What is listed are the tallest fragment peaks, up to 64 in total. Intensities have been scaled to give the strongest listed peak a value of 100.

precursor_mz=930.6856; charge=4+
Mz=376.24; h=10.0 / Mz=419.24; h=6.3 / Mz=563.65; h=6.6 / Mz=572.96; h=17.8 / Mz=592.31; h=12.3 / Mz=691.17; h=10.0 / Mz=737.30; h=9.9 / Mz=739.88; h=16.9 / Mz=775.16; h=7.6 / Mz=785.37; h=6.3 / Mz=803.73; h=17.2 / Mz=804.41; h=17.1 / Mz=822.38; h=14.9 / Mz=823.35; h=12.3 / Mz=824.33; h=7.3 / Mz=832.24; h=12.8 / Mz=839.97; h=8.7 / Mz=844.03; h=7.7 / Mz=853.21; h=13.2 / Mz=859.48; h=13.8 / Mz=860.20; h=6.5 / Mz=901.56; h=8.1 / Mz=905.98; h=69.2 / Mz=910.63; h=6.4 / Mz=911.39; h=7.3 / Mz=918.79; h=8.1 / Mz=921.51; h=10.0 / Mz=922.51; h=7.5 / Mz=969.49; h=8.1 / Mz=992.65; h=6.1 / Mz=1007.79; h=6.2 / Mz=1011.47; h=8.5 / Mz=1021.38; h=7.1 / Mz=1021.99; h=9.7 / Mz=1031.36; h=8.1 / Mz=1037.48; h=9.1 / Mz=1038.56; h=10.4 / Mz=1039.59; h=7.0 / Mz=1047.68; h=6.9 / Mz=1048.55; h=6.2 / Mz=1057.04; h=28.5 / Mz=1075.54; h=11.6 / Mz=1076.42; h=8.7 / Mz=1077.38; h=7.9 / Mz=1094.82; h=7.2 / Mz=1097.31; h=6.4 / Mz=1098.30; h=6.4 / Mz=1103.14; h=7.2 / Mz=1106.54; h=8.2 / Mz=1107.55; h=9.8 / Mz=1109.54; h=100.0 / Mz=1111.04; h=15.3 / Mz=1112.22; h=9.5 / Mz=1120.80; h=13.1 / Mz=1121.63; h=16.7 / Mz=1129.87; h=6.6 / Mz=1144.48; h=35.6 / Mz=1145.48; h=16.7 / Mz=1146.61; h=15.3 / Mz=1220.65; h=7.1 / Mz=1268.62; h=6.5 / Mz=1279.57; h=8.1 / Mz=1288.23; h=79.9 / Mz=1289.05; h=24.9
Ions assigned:
| m/z | ion |
|---|---|
| 419.24 | y3 |
| 691.17 | b5 or y13++ |
| 737.30 | y6 |
| 739.88 | y14++ |
| 859.48 | b7 |
| 911.39 | y8 |
| 1011.47 | y20++ |
| 1021.38 | b19++ |
| 1031.36 | b9 |
| 1057.04 | b20++ |
| 1075.54 | y21++ |
| 1111.04 | y22++ |
| 1144.48 | b10 |
| 1145.48 | b10 isotope |
| 1288.23 | y26++ |
Potential peptides:
  [+229.1629]-SEGSTPADGLPGEAAEDDLAGAPALSQASSGTC[+57.0215]FPR via the M+1 peak: 0.80
  [+229.1629]-SEGSTPADGLPGEAAEDDLAGAPALSQ[+0.9840]ASSGTC[+57.0215]FPR: 0.10
The 1 Da shift has two readings: isotope or deamidation.
Protein match: SURP and G-patch domain-containing protein 2 (SUGP2, Q8IX01); Protein positions: 915-950; Taxon: Homo sapiens; Observed mass: 3718.713 Da (M+1 peak)

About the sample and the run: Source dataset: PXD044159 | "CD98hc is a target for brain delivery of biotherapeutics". The sample under study is from Homo sapiens. Protease used: trypsin. The instrument was Orbitrap Fusion, and the fragmentation method was CID. The fragment scans are low resolution (about ±0.5 m/z).